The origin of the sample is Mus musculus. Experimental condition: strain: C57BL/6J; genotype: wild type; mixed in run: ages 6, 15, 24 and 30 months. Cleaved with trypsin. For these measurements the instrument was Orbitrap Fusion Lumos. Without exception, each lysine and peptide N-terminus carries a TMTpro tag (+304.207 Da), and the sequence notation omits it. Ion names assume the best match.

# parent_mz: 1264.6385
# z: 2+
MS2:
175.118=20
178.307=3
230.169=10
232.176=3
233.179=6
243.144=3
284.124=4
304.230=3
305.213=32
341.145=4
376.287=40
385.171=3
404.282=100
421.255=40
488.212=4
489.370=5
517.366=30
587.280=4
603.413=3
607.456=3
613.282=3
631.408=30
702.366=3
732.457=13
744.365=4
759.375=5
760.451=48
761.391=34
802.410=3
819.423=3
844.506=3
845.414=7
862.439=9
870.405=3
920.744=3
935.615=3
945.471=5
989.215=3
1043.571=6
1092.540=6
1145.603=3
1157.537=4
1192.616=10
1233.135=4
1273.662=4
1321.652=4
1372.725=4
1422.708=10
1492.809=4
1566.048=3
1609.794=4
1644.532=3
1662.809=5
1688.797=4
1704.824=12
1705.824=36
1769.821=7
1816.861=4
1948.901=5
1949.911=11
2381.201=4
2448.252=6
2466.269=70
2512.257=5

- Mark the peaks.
  175.118,y1+
421.255,y3+
761.391,y6+
862.439,y7+
404.282,b1+
517.366,b2+
631.408,b3+
760.451,b4+
1043.571,b7+
1273.662,b9+
1372.725,b10+
744.365,y6-NH3+
845.414,y7-NH3+
945.471,y8-CH4SO+
1092.540,y9-CH4SO+
1704.824,y15-CH4SO+
376.287,a1+
489.370,a2+
603.413,a3+
732.457,a4+
284.124,internal EPG
341.145,internal NEP
385.171,internal PGET
488.212,internal PQDF
587.280,internal PQDFV
613.282,internal PGETEV
305.213,intact tag

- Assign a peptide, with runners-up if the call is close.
  1. VINEPGETEVFM(+15.99)TPQDFVR 99%

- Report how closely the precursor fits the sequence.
  Against the calculated m/z of 1264.6367, the error is +1.4 ppm.

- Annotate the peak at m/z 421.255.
  mz=421.255; ion=y3+; description=the last 3 residues (FVR), charge 1+

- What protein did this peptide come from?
  Calcium uptake protein 1, mitochondrial (Micu1, Q8VCX5), residues 138 to 156.

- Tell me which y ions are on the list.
  y1, y3, y6 and y7.